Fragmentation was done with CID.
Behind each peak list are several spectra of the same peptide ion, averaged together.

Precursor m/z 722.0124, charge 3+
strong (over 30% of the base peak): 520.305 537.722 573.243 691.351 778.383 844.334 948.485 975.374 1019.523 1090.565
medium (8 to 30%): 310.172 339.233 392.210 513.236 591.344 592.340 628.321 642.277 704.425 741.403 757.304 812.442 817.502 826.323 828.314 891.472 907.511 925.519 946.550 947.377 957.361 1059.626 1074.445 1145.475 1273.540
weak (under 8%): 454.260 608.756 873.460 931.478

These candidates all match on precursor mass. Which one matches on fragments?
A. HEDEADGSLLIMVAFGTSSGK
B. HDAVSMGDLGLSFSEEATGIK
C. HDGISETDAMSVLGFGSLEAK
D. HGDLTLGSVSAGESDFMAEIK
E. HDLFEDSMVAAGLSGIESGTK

Chosen: E (HDLFEDSMVAAGLSGIESGTK).

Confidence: 99%
Assigned peaks: y4 (392.21) | b4 (513.24) | b9^2+ (537.72) | b10^2+ (573.24) | b11^2+ (608.76) | b5 (642.28) | y7 (691.35) | b6 (757.30) | y8 (778.38) | b7-18 (826.32) | b7 (844.33) | y9-18 (873.46) | y9 (891.47) | a8 (947.38) | y10 (948.49) | b8-18 (957.36) | b8 (975.37) | y11 (1019.52) | b9 (1074.45) | y12 (1090.57) | b10 (1145.48) | b12 (1273.54)